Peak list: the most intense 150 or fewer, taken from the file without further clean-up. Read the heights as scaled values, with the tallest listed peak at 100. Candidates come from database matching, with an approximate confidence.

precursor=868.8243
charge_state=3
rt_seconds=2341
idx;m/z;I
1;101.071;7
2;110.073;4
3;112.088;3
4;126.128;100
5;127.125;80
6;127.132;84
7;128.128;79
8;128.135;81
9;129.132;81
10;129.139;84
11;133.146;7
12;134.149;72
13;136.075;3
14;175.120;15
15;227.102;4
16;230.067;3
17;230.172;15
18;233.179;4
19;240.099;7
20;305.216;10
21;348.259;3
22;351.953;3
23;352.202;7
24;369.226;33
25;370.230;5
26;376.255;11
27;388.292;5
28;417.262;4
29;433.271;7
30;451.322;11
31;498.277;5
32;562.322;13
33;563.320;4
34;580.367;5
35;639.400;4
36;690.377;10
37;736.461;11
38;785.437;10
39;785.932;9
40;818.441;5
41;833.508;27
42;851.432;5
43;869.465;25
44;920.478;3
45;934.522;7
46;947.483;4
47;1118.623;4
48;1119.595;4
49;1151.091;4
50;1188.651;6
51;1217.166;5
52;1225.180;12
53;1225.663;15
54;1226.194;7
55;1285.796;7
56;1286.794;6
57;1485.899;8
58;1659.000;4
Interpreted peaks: y1 +R (175.120); y3 +PP (369.226); y4 +E (498.277); y8 (1285.796); y10 +SL (1485.899); b1 +[+304.2071]-A (376.255); b2 +G (433.271); b3 +E (562.322); b4 +Q (690.377); b5 +Q (818.441); b6 +E (947.483); b15 2+ (1118.623); y3-NH3 (352.202); a1 (348.259); Q immonium (101.071); R-NH3 immonium (112.088); cleaved tag (305.216); tag reporter (126.128); tag reporter (127.125); tag reporter (127.132); tag reporter (128.128); tag reporter (128.135); tag reporter (129.132); tag reporter (129.139); tag reporter (133.146); tag reporter (134.149); y3 M+1 (370.230); b3 M+1 (563.320); y8 M+1 (1286.794)
Proposed peptide: [+304.2071]-AGEQQETASLELLK[+304.2071]EPPR [0.99]
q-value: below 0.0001 | Protein match: Nuclear mitotic apparatus protein 1 (Numa1, E9Q7G0) | Precursor neutral mass: 2603.451 Da | Residues whose order the peaks leave open: T7-A8, S9-L10, E11-K14

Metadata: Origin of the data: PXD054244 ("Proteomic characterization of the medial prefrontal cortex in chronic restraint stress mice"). The analysed material came from Mus musculus. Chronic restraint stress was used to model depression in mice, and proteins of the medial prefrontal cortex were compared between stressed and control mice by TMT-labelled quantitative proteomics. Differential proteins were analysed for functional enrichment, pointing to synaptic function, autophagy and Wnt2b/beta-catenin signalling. Recorded for this sample: material: medial prefrontal cortex. Proteins were subjected to digestion with trypsin. Tandem mass spectra were obtained on Orbitrap Fusion Lumos.